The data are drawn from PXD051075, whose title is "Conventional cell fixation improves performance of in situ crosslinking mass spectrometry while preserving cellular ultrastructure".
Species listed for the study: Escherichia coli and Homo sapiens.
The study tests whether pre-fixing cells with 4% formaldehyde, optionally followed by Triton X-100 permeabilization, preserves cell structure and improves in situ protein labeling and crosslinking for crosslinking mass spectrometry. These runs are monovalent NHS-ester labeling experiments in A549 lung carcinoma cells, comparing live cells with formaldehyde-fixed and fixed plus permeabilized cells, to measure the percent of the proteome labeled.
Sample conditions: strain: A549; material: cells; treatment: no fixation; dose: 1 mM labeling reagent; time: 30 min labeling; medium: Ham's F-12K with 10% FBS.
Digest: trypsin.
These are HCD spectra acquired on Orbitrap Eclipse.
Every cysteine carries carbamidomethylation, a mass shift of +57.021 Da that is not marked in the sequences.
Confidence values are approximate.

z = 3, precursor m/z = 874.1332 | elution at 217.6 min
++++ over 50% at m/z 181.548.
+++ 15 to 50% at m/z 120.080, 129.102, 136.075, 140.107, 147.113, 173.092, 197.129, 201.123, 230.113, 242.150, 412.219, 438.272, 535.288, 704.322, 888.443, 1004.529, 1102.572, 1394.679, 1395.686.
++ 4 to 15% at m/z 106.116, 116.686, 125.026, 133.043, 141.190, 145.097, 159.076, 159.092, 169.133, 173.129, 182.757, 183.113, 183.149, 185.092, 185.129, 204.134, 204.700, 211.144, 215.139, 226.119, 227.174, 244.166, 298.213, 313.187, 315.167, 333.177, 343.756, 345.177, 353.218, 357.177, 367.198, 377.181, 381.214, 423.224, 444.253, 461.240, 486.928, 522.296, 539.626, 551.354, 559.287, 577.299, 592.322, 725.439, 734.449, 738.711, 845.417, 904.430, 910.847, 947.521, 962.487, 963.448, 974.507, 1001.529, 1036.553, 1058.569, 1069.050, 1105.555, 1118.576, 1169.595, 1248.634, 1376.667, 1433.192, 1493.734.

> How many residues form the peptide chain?
23 residues in total.

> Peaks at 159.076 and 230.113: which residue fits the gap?
Gap of 71.037 observed, consistent with residue mass 71.037 for alanine (A).

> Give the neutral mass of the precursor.
2619.378 Da, where the mass equals 3 times (m/z − 1.00728).

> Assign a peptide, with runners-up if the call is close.
TGAFSIPVIQIVYETLK(+56.03)DQQEGK
Assignment confidence: 0.90

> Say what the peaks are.
120.080 Imm-F; 129.102 y1-H2O; 136.075 Imm-Y; 147.113 y1; 159.076 b2; 204.134 y2; 230.113 b3; 315.167 y3-H2O; 333.177 y3; 377.181 b4; 438.272 int. PVIQ; 461.240 y4; 551.354 int. PVIQI; 559.287 b6-H2O; 577.299 b6; 704.322 y6; 888.443 y7; 1001.529 y8; 1102.572 y9; 1376.667 y11-H2O; 1394.679 y11; 1395.686 y11 isotope; 1493.734 y12

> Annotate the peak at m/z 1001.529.
You are looking at y8 at m/z 1001.529, which corresponds to the last 8 residues (LKDQQEGK), charge 1+.

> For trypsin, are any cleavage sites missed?
The peptide contains none.

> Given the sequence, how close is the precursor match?
m/z (calc) = 874.1338; error = -0.7 ppm.